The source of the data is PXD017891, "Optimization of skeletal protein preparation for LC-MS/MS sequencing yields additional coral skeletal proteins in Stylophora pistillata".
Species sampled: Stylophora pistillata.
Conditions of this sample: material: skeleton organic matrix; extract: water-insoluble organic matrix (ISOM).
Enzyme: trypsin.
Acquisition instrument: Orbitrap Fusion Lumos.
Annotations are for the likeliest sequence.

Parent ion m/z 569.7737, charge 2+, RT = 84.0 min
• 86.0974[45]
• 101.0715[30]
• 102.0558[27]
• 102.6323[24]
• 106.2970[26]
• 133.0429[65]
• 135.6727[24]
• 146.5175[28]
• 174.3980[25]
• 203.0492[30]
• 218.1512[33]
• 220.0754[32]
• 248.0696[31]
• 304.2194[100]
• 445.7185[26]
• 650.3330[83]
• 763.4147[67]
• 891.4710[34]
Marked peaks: 218.1512 (y2 +AK); 650.3330 (y6); 763.4147 (y7 +I); 891.4710 (y8 +Q); 248.0696 (b2 +C(cam)S); 133.0429 (a1); 220.0754 (a2); 86.0974 (immonium L/I); 101.0715 (immonium Q); 102.0558 (immonium E)
Candidate sequences:
* C(cam)SQITTTEAK - 50%
* C(cam)SQTTITEAK - 40%